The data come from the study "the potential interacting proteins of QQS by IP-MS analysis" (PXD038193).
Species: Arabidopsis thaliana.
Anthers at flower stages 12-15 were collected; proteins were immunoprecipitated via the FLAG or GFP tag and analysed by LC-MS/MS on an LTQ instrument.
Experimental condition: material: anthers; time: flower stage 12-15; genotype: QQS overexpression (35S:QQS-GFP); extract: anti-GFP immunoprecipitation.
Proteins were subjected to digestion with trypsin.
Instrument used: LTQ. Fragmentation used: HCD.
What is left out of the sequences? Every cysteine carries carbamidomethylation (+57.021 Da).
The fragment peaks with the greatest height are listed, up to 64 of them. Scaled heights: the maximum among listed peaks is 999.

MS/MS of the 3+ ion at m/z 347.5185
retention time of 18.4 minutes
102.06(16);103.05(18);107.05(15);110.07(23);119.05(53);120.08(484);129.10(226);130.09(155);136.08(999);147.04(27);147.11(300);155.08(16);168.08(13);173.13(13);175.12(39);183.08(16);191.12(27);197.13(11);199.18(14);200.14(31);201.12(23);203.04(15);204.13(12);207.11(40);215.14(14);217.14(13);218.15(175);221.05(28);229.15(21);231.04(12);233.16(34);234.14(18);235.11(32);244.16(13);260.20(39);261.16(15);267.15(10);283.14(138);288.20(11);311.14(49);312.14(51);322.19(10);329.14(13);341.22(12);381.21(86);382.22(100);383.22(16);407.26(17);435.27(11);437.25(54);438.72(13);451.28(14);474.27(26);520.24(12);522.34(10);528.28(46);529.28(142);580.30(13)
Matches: {"FKDENFIK": "98%"}
Modified residues: none; Elemental formula: C49H73N11O14; Theoretical neutral mass: 1039.5338 Da; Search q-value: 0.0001; Order not shown by the fragments: F1-E4
Matched peaks:
102.06(16) (imm(E));103.05(18) (unassigned);107.05(15) (unassigned);110.07(23) (unassigned);119.05(53) (unassigned);120.08(484) (imm(F));129.10(226) (y1-H2O);130.09(155) (y1-NH3);136.08(999) (unassigned);147.04(27) (unassigned);147.11(300) (y1);155.08(16) (unassigned);168.08(13) (unassigned);173.13(13) (unassigned);175.12(39) (unassigned);183.08(16) (unassigned);191.12(27) (unassigned);197.13(11) (unassigned);199.18(14) (unassigned);200.14(31) (unassigned);201.12(23) (unassigned);203.04(15) (unassigned);204.13(12) (y3^2);207.11(40) (unassigned);215.14(14) (unassigned);217.14(13) (unassigned);218.15(175) (unassigned);221.05(28) (unassigned);229.15(21) (unassigned);231.04(12) (unassigned);233.16(34) (unassigned);234.14(18) (unassigned);235.11(32) (unassigned);244.16(13) (unassigned);260.20(39) (y2);261.16(15) (y4^2);267.15(10) (unassigned);283.14(138) (unassigned);288.20(11) (unassigned);311.14(49) (unassigned);312.14(51) (unassigned);322.19(10) (unassigned);329.14(13) (unassigned);341.22(12) (unassigned);381.21(86) (unassigned);382.22(100) (unassigned);383.22(16) (unassigned);407.26(17) (y3);435.27(11) (unassigned);437.25(54) (unassigned);438.72(13) (unassigned);451.28(14) (unassigned);474.27(26) (unassigned);520.24(12) (b4);522.34(10) (unassigned);528.28(46) (unassigned);529.28(142) (unassigned);580.30(13) (unassigned)